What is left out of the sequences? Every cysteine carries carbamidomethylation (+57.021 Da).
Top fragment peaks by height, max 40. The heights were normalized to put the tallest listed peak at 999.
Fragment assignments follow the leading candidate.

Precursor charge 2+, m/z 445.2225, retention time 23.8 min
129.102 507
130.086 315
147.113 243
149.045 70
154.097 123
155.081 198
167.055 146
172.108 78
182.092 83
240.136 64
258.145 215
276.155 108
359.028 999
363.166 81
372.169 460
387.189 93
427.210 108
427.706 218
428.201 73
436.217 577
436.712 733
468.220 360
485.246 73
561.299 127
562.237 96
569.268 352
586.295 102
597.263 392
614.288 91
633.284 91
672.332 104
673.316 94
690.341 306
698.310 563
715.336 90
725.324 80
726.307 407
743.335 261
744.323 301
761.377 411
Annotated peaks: [(147.113, "y(1) +K"), (276.155, "y(2) +E"), (561.299, "y(4) +RE"), (690.341, "y(5) +E"), (761.377, "y(6) +A"), (485.246, "b(4)"), (614.288, "b(5) +E"), (743.335, "b(6) +E"), (372.169, "b(6)++"), (129.102, "y(1)-H2O"), (130.086, "y(1)-NH3"), (258.145, "y(2)-H2O"), (387.189, "y(3)-H2O"), (672.332, "y(5)-H2O"), (673.316, "y(5)-NH3"), (182.092, "b(2)-H2O"), (468.220, "b(4)-NH3"), (597.263, "b(5)-NH3"), (725.324, "b(6)-H2O"), (726.307, "b(6)-NH3"), (363.166, "b(6)-H2O++"), (172.108, "a(2)"), (586.295, "a(5)"), (715.336, "a(6)"), (436.217, "prec-H2O++"), (436.712, "prec-NH3++")]
Hits: {"QAEREEK": "99%"}
Modifications: none
Calculated mass: 888.4301 Da
Error: +0.4 ppm
Bond coverage: 6 of 6
Observed mass: 888.430 Da
Residues the ladder does not order: none

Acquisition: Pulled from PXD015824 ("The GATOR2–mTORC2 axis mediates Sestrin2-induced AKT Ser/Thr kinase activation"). Sample source (organism): Homo sapiens. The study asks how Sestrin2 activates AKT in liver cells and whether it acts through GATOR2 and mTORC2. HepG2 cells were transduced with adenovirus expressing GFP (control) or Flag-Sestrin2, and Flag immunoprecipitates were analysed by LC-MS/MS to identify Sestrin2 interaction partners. Recorded for this sample: strain: HepG2; material: cell lysate; extract: anti-Flag pull-down; time: 24 h after adenovirus. enzyme=trypsin. The instrument was Orbitrap Fusion, and the fragmentation method was HCD.